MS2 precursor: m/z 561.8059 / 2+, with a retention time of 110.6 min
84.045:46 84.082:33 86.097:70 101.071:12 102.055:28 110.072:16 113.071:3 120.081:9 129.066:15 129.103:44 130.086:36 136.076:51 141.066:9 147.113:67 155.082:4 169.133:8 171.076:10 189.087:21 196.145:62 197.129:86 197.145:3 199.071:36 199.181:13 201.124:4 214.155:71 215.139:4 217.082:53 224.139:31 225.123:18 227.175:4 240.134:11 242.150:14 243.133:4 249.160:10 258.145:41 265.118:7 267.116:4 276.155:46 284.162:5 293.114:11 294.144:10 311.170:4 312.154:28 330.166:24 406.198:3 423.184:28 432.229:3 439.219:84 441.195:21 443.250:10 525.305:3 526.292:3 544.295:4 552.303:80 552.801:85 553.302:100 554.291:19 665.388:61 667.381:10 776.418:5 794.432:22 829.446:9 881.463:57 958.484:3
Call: QLSEILYEK
Confidence: 0.99
Mods: none
Formula: C51H83N11O17
Monoisotopic mass: 1121.5968 Da
Cleavages seen: 7 of 8
Protein's organism: Helicobacter pylori
Precursor neutral mass: 1121.597 Da
Stretches of unproven order: Q1-L2
Peak assignments: p-H2O++ isotope (553.302), p-H2O++ (552.801), y3+ (439.219), y4+ (552.303), a2+ (214.155), immonium L/I (86.097), y1+ (147.113), y5+ (665.388), y7+ (881.463), int SE (217.082), immonium Y (136.076), y2+ (276.155), immonium E-H2O (84.045), y1-H2O+ (129.103), y2-H2O+ (258.145), y1-NH3+ (130.086), int SE-H2O (199.071), immonium K-NH3 (84.082), b2-H2O+ (224.139), immonium E (102.055), b3-NH3+ (312.154), int LSE (330.166), y6+ (794.432), b4-NH3+ (441.195), int SE-CO (189.087), b2-NH3+ (225.123), b2+ (242.150), int IL-CO (199.181), a1+ (101.071), int YE (293.114), int LSEI (443.250), b7-H2O+ (829.446), int YE-CO (265.118), y6-H2O+ (776.418), int EI-CO (215.139), int IL (227.175), int LS (201.124), b3-H2O+ (311.170), int EI (243.133), y7-H2O++ (432.229), b8-H2O+ (958.484), int LYE (406.198)

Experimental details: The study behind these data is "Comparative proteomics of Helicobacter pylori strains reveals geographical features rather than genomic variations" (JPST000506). Sample conditions: organism: Helicobacter pylori. The proteins underwent trypsin digestion.